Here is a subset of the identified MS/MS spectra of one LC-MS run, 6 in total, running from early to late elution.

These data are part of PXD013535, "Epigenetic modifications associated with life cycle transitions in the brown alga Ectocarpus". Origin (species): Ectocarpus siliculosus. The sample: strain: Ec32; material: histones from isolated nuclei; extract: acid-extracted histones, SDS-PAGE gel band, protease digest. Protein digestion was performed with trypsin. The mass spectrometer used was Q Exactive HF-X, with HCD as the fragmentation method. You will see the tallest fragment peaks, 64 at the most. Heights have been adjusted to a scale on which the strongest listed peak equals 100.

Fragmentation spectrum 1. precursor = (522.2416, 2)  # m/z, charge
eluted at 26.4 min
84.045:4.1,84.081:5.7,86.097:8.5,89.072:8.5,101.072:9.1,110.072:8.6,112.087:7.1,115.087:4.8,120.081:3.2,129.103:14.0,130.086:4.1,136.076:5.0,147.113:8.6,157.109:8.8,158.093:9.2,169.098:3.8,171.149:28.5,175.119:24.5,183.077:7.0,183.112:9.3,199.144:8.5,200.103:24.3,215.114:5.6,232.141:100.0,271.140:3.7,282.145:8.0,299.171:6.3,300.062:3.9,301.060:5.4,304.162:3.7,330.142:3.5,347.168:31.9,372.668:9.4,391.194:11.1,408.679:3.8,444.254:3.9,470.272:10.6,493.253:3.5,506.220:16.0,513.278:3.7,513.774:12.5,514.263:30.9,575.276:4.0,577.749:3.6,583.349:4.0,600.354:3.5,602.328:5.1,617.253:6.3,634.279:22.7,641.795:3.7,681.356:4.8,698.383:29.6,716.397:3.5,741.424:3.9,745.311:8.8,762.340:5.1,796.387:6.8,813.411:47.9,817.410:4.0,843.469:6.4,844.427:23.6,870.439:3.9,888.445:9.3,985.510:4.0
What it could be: {"(pyro)-QVAQQDSER": 0.99}
Modified residues: cyclisation to pyroglutamate on the N-terminus
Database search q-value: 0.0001
Protein's organism: Ectocarpus siliculosus
Precursor neutral mass: 1042.469 Da
Assigned peaks:
84.045:4.1 <a1>,84.081:5.7 <n/a>,86.097:8.5 <n/a>,89.072:8.5 <n/a>,101.072:9.1 <Imm-Q>,110.072:8.6 <n/a>,112.087:7.1 <Imm-R-NH3>,115.087:4.8 <n/a>,120.081:3.2 <n/a>,129.103:14.0 <n/a>,130.086:4.1 <n/a>,136.076:5.0 <n/a>,147.113:8.6 <n/a>,157.109:8.8 <y1-H2O>,158.093:9.2 <y1-NH3>,169.098:3.8 <n/a>,171.149:28.5 <n/a>,175.119:24.5 <y1>,183.077:7.0 <n/a>,183.112:9.3 <a2>,199.144:8.5 <n/a>,200.103:24.3 <n/a>,215.114:5.6 <n/a>,232.141:100.0 <n/a>,271.140:3.7 <n/a>,282.145:8.0 <b3>,299.171:6.3 <int. VAQ>,300.062:3.9 <n/a>,301.060:5.4 <n/a>,304.162:3.7 <y2>,330.142:3.5 <n/a>,347.168:31.9 <n/a>,372.668:9.4 <y6-H2O 2+>,391.194:11.1 <y3>,408.679:3.8 <y7-NH3 2+>,444.254:3.9 <n/a>,470.272:10.6 <n/a>,493.253:3.5 <n/a>,506.220:16.0 <y4>,513.278:3.7 <n/a>,513.774:12.5 <n/a>,514.263:30.9 <n/a>,575.276:4.0 <n/a>,577.749:3.6 <n/a>,583.349:4.0 <n/a>,600.354:3.5 <n/a>,602.328:5.1 <n/a>,617.253:6.3 <y5-NH3>,634.279:22.7 <y5>,641.795:3.7 <n/a>,681.356:4.8 <n/a>,698.383:29.6 <n/a>,716.397:3.5 <n/a>,741.424:3.9 <n/a>,745.311:8.8 <y6-NH3>,762.340:5.1 <y6>,796.387:6.8 <n/a>,813.411:47.9 <n/a>,817.410:4.0 <n/a>,843.469:6.4 <n/a>,844.427:23.6 <n/a>,870.439:3.9 <n/a>,888.445:9.3 <n/a>,985.510:4.0 <n/a>

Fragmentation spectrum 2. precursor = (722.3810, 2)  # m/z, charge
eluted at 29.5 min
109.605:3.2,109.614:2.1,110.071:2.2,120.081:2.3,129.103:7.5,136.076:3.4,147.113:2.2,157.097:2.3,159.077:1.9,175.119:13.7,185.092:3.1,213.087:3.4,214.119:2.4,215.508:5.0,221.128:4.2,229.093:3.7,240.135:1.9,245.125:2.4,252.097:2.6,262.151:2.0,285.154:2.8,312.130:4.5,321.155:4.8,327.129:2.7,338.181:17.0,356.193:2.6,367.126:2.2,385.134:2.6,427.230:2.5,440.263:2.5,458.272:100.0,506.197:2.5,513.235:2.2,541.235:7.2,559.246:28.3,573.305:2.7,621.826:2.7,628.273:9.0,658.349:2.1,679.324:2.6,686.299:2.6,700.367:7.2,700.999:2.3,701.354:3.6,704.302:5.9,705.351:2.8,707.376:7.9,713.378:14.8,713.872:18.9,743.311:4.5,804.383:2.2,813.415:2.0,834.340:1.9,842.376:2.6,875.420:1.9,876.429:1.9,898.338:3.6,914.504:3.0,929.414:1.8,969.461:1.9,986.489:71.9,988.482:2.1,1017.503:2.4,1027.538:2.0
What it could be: {"SPNTTLTRDPVSR": 0.90}
Modified residues: none
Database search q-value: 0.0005
Protein's organism: Ectocarpus siliculosus
Precursor neutral mass: 1442.747 Da
Assigned peaks:
109.605:3.2 <n/a>,109.614:2.1 <n/a>,110.071:2.2 <n/a>,120.081:2.3 <n/a>,129.103:7.5 <n/a>,136.076:3.4 <n/a>,147.113:2.2 <n/a>,157.097:2.3 <a2>,159.077:1.9 <n/a>,175.119:13.7 <y1>,185.092:3.1 <b2>,213.087:3.4 <int. DP>,214.119:2.4 <n/a>,215.508:5.0 <n/a>,221.128:4.2 <n/a>,229.093:3.7 <n/a>,240.135:1.9 <n/a>,245.125:2.4 <y2-NH3>,252.097:2.6 <n/a>,262.151:2.0 <y2>,285.154:2.8 <n/a>,312.130:4.5 <n/a>,321.155:4.8 <n/a>,327.129:2.7 <n/a>,338.181:17.0 <n/a>,356.193:2.6 <n/a>,367.126:2.2 <n/a>,385.134:2.6 <n/a>,427.230:2.5 <b8-H2O 2+>,440.263:2.5 <y4-H2O>,458.272:100.0 <y4>,506.197:2.5 <n/a>,513.235:2.2 <n/a>,541.235:7.2 <n/a>,559.246:28.3 <n/a>,573.305:2.7 <y5>,621.826:2.7 <y11-NH3 2+>,628.273:9.0 <n/a>,658.349:2.1 <n/a>,679.324:2.6 <n/a>,686.299:2.6 <n/a>,700.367:7.2 <n/a>,700.999:2.3 <n/a>,701.354:3.6 <n/a>,704.302:5.9 <n/a>,705.351:2.8 <n/a>,707.376:7.9 <n/a>,713.378:14.8 <p-H2O 2+>,713.872:18.9 <p-NH3 2+>,743.311:4.5 <n/a>,804.383:2.2 <n/a>,813.415:2.0 <y7-NH3>,834.340:1.9 <n/a>,842.376:2.6 <n/a>,875.420:1.9 <n/a>,876.429:1.9 <n/a>,898.338:3.6 <n/a>,914.504:3.0 <n/a>,929.414:1.8 <n/a>,969.461:1.9 <b9-NH3>,986.489:71.9 <b9>,988.482:2.1 <n/a>,1017.503:2.4 <n/a>,1027.538:2.0 <n/a>

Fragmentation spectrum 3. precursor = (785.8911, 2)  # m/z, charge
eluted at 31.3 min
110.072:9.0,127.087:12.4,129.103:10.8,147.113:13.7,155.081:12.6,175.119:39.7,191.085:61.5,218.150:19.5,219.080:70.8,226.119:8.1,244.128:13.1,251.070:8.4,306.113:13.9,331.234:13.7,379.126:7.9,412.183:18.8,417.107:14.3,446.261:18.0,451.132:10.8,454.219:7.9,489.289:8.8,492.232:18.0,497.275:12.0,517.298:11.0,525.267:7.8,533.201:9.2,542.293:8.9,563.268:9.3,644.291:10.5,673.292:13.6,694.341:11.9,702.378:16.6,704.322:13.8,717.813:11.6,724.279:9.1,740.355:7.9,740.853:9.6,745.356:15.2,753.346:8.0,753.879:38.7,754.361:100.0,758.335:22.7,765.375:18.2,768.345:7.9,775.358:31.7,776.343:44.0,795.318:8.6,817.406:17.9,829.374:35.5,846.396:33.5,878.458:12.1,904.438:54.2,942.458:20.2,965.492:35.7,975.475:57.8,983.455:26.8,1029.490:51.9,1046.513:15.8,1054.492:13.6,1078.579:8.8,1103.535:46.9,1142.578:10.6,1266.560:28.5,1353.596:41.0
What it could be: {"VGSANLSLANGM(ox)QHR": 0.99}
Modified residues: oxidation on M12
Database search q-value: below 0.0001
Protein's organism: Ectocarpus siliculosus
Precursor neutral mass: 1569.768 Da
Assigned peaks:
110.072:9.0 <Imm-H>,127.087:12.4 <n/a>,129.103:10.8 <a2>,147.113:13.7 <n/a>,155.081:12.6 <n/a>,175.119:39.7 <y1>,191.085:61.5 <n/a>,218.150:19.5 <n/a>,219.080:70.8 <n/a>,226.119:8.1 <b3-H2O>,244.128:13.1 <b3>,251.070:8.4 <n/a>,306.113:13.9 <n/a>,331.234:13.7 <n/a>,379.126:7.9 <n/a>,412.183:18.8 <b5-NH3>,417.107:14.3 <n/a>,446.261:18.0 <n/a>,451.132:10.8 <n/a>,454.219:7.9 <n/a>,489.289:8.8 <n/a>,492.232:18.0 <n/a>,497.275:12.0 <n/a>,517.298:11.0 <n/a>,525.267:7.8 <b6-NH3>,533.201:9.2 <n/a>,542.293:8.9 <b6>,563.268:9.3 <y10-NH3 2+>,644.291:10.5 <y5>,673.292:13.6 <n/a>,694.341:11.9 <y6-CH4SO>,702.378:16.6 <n/a>,704.322:13.8 <n/a>,717.813:11.6 <n/a>,724.279:9.1 <n/a>,740.355:7.9 <n/a>,740.853:9.6 <n/a>,745.356:15.2 <n/a>,753.346:8.0 <n/a>,753.879:38.7 <n/a>,754.361:100.0 <n/a>,758.335:22.7 <y6>,765.375:18.2 <y7-CH4SO>,768.345:7.9 <n/a>,775.358:31.7 <n/a>,776.343:44.0 <n/a>,795.318:8.6 <n/a>,817.406:17.9 <n/a>,829.374:35.5 <y7>,846.396:33.5 <n/a>,878.458:12.1 <y8-CH4SO>,904.438:54.2 <n/a>,942.458:20.2 <y8>,965.492:35.7 <y9-CH4SO>,975.475:57.8 <n/a>,983.455:26.8 <n/a>,1029.490:51.9 <y9>,1046.513:15.8 <n/a>,1054.492:13.6 <n/a>,1078.579:8.8 <y10-CH4SO>,1103.535:46.9 <n/a>,1142.578:10.6 <y10>,1266.560:28.5 <n/a>,1353.596:41.0 <n/a>

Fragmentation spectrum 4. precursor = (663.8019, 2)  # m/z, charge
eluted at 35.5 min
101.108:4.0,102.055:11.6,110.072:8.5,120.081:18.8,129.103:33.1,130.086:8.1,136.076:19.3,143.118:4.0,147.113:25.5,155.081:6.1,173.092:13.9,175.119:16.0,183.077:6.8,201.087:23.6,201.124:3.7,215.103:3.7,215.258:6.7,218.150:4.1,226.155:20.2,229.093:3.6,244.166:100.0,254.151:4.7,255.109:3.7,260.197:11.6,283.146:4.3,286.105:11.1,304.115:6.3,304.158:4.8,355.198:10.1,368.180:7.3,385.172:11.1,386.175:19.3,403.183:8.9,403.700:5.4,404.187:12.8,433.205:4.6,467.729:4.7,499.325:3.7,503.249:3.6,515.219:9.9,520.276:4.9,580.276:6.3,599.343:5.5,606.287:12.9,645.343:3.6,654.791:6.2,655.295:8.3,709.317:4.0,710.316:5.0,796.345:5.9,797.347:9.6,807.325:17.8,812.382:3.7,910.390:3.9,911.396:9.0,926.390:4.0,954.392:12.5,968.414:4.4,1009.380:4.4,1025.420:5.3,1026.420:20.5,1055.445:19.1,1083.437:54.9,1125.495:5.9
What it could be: {"DRQDYEFEPK": 0.99}
Modified residues: none
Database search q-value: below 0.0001
Protein's organism: Ectocarpus siliculosus
Precursor neutral mass: 1325.589 Da
Assigned peaks:
101.108:4.0 <Imm-K>,102.055:11.6 <Imm-E>,110.072:8.5 <n/a>,120.081:18.8 <Imm-F>,129.103:33.1 <y1-H2O>,130.086:8.1 <y1-NH3>,136.076:19.3 <Imm-Y>,143.118:4.0 <n/a>,147.113:25.5 <y1>,155.081:6.1 <n/a>,173.092:13.9 <n/a>,175.119:16.0 <n/a>,183.077:6.8 <n/a>,201.087:23.6 <n/a>,201.124:3.7 <n/a>,215.103:3.7 <n/a>,215.258:6.7 <n/a>,218.150:4.1 <n/a>,226.155:20.2 <y2-H2O>,229.093:3.6 <n/a>,244.166:100.0 <y2>,254.151:4.7 <n/a>,255.109:3.7 <b2-NH3>,260.197:11.6 <n/a>,283.146:4.3 <n/a>,286.105:11.1 <n/a>,304.115:6.3 <n/a>,304.158:4.8 <n/a>,355.198:10.1 <y3-H2O>,368.180:7.3 <n/a>,385.172:11.1 <n/a>,386.175:19.3 <n/a>,403.183:8.9 <n/a>,403.700:5.4 <n/a>,404.187:12.8 <n/a>,433.205:4.6 <n/a>,467.729:4.7 <n/a>,499.325:3.7 <n/a>,503.249:3.6 <y4-NH3>,515.219:9.9 <b4>,520.276:4.9 <y4>,580.276:6.3 <n/a>,599.343:5.5 <n/a>,606.287:12.9 <y9 2+>,645.343:3.6 <n/a>,654.791:6.2 <p-H2O 2+>,655.295:8.3 <p-H2O 2+ M+1>,709.317:4.0 <n/a>,710.316:5.0 <n/a>,796.345:5.9 <n/a>,797.347:9.6 <n/a>,807.325:17.8 <b6>,812.382:3.7 <y6>,910.390:3.9 <y7-NH3>,911.396:9.0 <n/a>,926.390:4.0 <n/a>,954.392:12.5 <b7>,968.414:4.4 <n/a>,1009.380:4.4 <n/a>,1025.420:5.3 <n/a>,1026.420:20.5 <n/a>,1055.445:19.1 <a8>,1083.437:54.9 <b8>,1125.495:5.9 <n/a>
Apparently also in the isolation window: EAVDNSEFEER, charge 2, m/z 662.79; its peaks: y1 = 175.119, b2 = 201.087, y2 = 304.158, y3 = 433.205, y4 = 580.276, y5 = 709.317, y6 = 796.345, y8 = 1025.420

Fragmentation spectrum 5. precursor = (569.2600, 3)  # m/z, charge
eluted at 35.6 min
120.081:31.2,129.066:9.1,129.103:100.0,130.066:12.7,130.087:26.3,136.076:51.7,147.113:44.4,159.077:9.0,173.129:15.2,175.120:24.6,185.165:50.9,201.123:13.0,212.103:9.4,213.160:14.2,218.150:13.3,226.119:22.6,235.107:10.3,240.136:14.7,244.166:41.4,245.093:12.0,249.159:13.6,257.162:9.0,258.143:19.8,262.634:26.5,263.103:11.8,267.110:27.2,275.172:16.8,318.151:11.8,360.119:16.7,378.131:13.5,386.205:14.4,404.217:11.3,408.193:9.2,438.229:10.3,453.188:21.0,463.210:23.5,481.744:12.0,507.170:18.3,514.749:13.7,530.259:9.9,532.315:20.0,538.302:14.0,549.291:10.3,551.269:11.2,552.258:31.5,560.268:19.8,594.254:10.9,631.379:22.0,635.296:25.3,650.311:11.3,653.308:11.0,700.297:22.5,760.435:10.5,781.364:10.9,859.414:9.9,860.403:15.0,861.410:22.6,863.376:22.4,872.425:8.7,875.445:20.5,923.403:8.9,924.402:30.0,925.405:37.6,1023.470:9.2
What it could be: {"HEWVTQPQYENM(ox)K": 0.99}
Modified residues: oxidation on M12
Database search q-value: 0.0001
Protein's organism: Ectocarpus siliculosus
Precursor neutral mass: 1704.758 Da
Assigned peaks:
120.081:31.2 <n/a>,129.066:9.1 <n/a>,129.103:100.0 <y1-H2O>,130.066:12.7 <n/a>,130.087:26.3 <y1-NH3>,136.076:51.7 <Imm-Y>,147.113:44.4 <y1>,159.077:9.0 <n/a>,173.129:15.2 <n/a>,175.120:24.6 <n/a>,185.165:50.9 <n/a>,201.123:13.0 <n/a>,212.103:9.4 <n/a>,213.160:14.2 <n/a>,218.150:13.3 <n/a>,226.119:22.6 <n/a>,235.107:10.3 <n/a>,240.136:14.7 <n/a>,244.166:41.4 <n/a>,245.093:12.0 <n/a>,249.159:13.6 <n/a>,257.162:9.0 <n/a>,258.143:19.8 <n/a>,262.634:26.5 <n/a>,263.103:11.8 <n/a>,267.110:27.2 <b2>,275.172:16.8 <n/a>,318.151:11.8 <b5-H2O 2+>,360.119:16.7 <n/a>,378.131:13.5 <n/a>,386.205:14.4 <n/a>,404.217:11.3 <n/a>,408.193:9.2 <y3>,438.229:10.3 <n/a>,453.188:21.0 <b3>,463.210:23.5 <y7 2+>,481.744:12.0 <n/a>,507.170:18.3 <n/a>,514.749:13.7 <n/a>,530.259:9.9 <n/a>,532.315:20.0 <n/a>,538.302:14.0 <n/a>,549.291:10.3 <n/a>,551.269:11.2 <n/a>,552.258:31.5 <b4>,560.268:19.8 <n/a>,594.254:10.9 <n/a>,631.379:22.0 <n/a>,635.296:25.3 <b5-H2O>,650.311:11.3 <n/a>,653.308:11.0 <b5>,700.297:22.5 <y5>,760.435:10.5 <n/a>,781.364:10.9 <b6>,859.414:9.9 <n/a>,860.403:15.0 <b7-H2O>,861.410:22.6 <y7-CH4SO>,863.376:22.4 <n/a>,872.425:8.7 <n/a>,875.445:20.5 <n/a>,923.403:8.9 <n/a>,924.402:30.0 <n/a>,925.405:37.6 <y7>,1023.470:9.2 <n/a>

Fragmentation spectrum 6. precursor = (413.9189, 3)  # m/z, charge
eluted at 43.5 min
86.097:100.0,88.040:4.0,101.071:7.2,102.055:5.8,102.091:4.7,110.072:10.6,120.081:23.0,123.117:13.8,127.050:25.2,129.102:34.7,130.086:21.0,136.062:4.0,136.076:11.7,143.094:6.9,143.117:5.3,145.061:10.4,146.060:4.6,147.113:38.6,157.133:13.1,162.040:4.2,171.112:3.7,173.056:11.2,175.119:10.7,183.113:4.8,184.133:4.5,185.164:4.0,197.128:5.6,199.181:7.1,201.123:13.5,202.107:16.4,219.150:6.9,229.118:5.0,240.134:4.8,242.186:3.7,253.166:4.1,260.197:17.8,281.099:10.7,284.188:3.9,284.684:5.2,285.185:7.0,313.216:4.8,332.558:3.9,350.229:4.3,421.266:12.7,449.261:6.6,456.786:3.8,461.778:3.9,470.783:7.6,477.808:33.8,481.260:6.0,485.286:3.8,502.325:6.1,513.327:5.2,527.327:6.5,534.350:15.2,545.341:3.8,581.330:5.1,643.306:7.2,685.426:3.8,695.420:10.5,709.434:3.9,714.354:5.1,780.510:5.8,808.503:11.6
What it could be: {"GDLIRPTGAVLK": 0.99}
Modified residues: none
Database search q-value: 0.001
Protein's organism: Ectocarpus siliculosus
Precursor neutral mass: 1238.735 Da
Assigned peaks:
86.097:100.0 <Imm-L/I>,88.040:4.0 <Imm-D>,101.071:7.2 <n/a>,102.055:5.8 <n/a>,102.091:4.7 <n/a>,110.072:10.6 <n/a>,120.081:23.0 <n/a>,123.117:13.8 <n/a>,127.050:25.2 <n/a>,129.102:34.7 <y1-H2O>,130.086:21.0 <y1-NH3>,136.062:4.0 <n/a>,136.076:11.7 <n/a>,143.094:6.9 <n/a>,143.117:5.3 <n/a>,145.061:10.4 <a2>,146.060:4.6 <n/a>,147.113:38.6 <y1>,157.133:13.1 <n/a>,162.040:4.2 <n/a>,171.112:3.7 <n/a>,173.056:11.2 <b2>,175.119:10.7 <n/a>,183.113:4.8 <n/a>,184.133:4.5 <n/a>,185.164:4.0 <n/a>,197.128:5.6 <n/a>,199.181:7.1 <n/a>,201.123:13.5 <n/a>,202.107:16.4 <n/a>,219.150:6.9 <n/a>,229.118:5.0 <n/a>,240.134:4.8 <n/a>,242.186:3.7 <y2-H2O>,253.166:4.1 <n/a>,260.197:17.8 <y2>,281.099:10.7 <n/a>,284.188:3.9 <n/a>,284.684:5.2 <n/a>,285.185:7.0 <n/a>,313.216:4.8 <n/a>,332.558:3.9 <n/a>,350.229:4.3 <n/a>,421.266:12.7 <y8 2+>,449.261:6.6 <n/a>,456.786:3.8 <n/a>,461.778:3.9 <n/a>,470.783:7.6 <n/a>,477.808:33.8 <y9 2+>,481.260:6.0 <n/a>,485.286:3.8 <n/a>,502.325:6.1 <n/a>,513.327:5.2 <n/a>,527.327:6.5 <n/a>,534.350:15.2 <y10 2+>,545.341:3.8 <n/a>,581.330:5.1 <n/a>,643.306:7.2 <n/a>,685.426:3.8 <y7>,695.420:10.5 <n/a>,709.434:3.9 <n/a>,714.354:5.1 <n/a>,780.510:5.8 <n/a>,808.503:11.6 <n/a>